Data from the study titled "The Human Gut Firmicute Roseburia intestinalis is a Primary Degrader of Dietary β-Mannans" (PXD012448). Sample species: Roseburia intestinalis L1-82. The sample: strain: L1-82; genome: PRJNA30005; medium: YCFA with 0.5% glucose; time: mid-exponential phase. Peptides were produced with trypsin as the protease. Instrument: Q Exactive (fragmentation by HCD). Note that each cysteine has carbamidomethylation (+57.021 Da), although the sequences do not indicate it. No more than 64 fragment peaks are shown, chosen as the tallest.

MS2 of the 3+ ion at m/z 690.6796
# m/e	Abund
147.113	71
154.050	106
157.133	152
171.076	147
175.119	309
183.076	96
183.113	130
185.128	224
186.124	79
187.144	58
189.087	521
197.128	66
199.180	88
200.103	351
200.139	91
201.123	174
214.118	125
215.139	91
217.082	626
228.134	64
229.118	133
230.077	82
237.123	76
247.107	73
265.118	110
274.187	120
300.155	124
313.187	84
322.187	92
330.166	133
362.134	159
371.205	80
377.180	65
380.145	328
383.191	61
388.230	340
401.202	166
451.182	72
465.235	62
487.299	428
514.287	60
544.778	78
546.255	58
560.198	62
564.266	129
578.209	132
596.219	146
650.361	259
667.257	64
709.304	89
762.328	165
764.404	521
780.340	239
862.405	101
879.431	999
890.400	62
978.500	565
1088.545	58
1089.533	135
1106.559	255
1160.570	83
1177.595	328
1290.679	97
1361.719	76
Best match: SEYTDIAIAQVDNYVNVR, very high, 99%
Mods: none
Chemical formula: C90H140N24O32
Monoisotopic mass: 2069.0065 Da
Intensity explained: 86%
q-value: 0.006
Protein: Gamma-DL-glutamyl hydrolase (pgdS, C7G5B1)
Residues: 88-105
Protein's organism: Roseburia intestinalis
Peptide ends: one end was not made by the enzyme
Peak assignments:
- 879.43: y7
- 217.08: b2
- 978.50: y8
- 189.09: a2
- 764.40: y6
- 487.30: y4
- 200.10: AQ internal
- 388.23: y3
- 380.15: b3
- 1177.60: y10
- 175.12: y1
- 650.36: y5
- 1106.56: y9
- 780.34: b7
- 185.13: IA internal
- 201.12: DI-CO internal
- 401.20: TDIA internal
- 762.33: b7-H2O
- 362.13: b3-H2O
- 157.13: IA-CO internal
- 596.22: b5
- 1089.53: y9-NH3
- 229.12: DI internal
- 330.17: TDI internal
- 578.21: b5-H2O
- 214.12: VN internal
- 300.16: DIA internal
- 274.19: y2
- 265.12: YT internal
- 862.41: y7-NH3
- 1290.68: y11
- 200.14: QV-CO internal
- 709.30: b6
- 313.19: IAQ internal
- 1160.57: y10-NH3
- 230.08: DN internal
- 371.21: y3-NH3
- 186.12: VN-CO internal
- 544.78: y9-H2O^2
- 237.12: YT-CO internal
- 1361.72: y12
- 247.11: YT-H2O internal
- 377.18: NYV internal
- 228.13: QV internal
- 1088.55: y9-H2O